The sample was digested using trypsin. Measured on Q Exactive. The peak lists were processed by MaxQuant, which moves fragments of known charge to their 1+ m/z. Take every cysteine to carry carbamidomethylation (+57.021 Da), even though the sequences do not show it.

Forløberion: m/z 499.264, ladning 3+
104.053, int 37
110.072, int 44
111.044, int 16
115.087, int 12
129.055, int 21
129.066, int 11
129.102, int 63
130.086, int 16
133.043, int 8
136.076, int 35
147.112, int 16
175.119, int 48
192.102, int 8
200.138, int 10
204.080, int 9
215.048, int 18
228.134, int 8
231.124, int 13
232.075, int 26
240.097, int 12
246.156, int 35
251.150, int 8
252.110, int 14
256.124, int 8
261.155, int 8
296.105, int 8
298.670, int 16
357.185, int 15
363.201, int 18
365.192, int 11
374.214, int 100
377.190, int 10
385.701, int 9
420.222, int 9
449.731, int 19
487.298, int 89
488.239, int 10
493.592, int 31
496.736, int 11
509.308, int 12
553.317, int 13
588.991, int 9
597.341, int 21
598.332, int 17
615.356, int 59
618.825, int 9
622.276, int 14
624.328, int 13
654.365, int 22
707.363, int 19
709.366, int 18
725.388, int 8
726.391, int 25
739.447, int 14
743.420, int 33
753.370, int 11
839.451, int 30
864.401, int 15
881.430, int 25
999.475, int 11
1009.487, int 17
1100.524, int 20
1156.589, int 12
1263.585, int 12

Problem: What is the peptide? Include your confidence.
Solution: MKHNLEQQIQAR (0.98)

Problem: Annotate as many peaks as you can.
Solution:
374.21  y3+
487.30  y4+
615.36  y5+
175.12  y1+
110.07  immonium H
104.05  immonium M
246.16  y2+
743.42  y6+
493.59  precursor-NH3+++
881.43  b7+
726.39  y6-NH3+
598.33  y5-NH3+
1009.49  b8+
357.19  y3-NH3+
864.40  b7-NH3+
252.11  int(HN)
624.33  b5+
365.19  int(HNL)
496.74  b8-NH3++
753.37  b6+
377.19  b6++
200.14  int(NL-CO)
618.83  y10++
256.12  b4++
228.13  int(NL)

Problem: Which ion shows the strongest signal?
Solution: mz=374.214; ion=y3+; description=the last 3 residues (QAR), charge 1+